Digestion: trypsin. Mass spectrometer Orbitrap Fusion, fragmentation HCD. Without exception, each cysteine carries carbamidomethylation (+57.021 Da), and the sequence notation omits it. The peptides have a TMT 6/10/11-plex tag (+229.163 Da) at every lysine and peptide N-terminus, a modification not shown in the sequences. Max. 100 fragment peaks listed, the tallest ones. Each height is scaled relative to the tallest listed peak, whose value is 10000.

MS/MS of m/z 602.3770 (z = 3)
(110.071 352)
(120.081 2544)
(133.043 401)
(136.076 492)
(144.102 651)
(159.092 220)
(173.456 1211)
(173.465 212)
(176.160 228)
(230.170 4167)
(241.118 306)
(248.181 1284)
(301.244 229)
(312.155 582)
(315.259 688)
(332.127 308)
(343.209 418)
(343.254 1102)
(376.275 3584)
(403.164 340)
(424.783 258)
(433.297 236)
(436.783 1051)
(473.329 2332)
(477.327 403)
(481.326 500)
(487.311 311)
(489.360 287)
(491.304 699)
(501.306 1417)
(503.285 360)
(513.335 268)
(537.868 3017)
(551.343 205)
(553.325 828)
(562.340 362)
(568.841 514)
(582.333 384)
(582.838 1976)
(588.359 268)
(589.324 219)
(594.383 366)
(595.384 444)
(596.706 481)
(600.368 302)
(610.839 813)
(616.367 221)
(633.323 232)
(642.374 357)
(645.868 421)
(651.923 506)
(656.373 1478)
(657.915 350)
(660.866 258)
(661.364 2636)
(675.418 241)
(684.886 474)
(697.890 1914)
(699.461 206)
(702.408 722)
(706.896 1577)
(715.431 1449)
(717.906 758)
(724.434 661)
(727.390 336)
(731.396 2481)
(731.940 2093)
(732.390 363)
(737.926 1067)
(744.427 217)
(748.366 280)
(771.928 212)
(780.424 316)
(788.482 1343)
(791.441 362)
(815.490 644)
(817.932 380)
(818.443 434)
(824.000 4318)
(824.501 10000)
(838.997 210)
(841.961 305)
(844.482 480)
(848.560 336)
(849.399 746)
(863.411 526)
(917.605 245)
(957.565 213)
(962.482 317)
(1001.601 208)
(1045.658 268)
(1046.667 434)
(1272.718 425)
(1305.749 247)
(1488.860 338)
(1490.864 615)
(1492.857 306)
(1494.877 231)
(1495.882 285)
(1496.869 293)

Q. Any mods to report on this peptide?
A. No reportable modification.

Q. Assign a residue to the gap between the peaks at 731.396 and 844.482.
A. The gap is 113.086, which matches leucine or isoleucine (L/I), residue mass 113.084.

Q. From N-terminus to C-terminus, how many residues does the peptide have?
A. Number of residues: 9.

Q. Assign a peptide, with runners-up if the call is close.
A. ICLDILKDK
Chance of being right: 0.99

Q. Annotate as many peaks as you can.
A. y1 376.275 | y2 491.304 | y3 848.560 | y3 2+ 424.783 | y4 2+ 481.326 | y5 2+ 537.868 | y6 2+ 595.384 | y7 2+ 651.923 | y8 2+ 731.940 | b1 343.254 | b2 503.285 | b3 616.367 | b4 731.396 | b5 844.482 | b6 957.565 | b7 2+ 657.915 | b8 2+ 715.431 | a1 315.259 | precursor-NH3 3+ 596.706 | int. DILK 699.461 | Imm-C(cam) 133.043 | whole tag 230.170

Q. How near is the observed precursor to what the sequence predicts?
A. From the calculated m/z, 602.3773, an error of -0.5 ppm follows.

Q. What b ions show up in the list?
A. b1, b2, b3, b4, b5, b6, b7 and b8.

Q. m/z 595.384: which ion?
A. The ion observed at m/z 595.384 is y6 2+. It represents the last 6 residues (DILKDK), charge 2+.

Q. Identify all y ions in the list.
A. y1, y2, y3, y4, y5, y6, y7 and y8.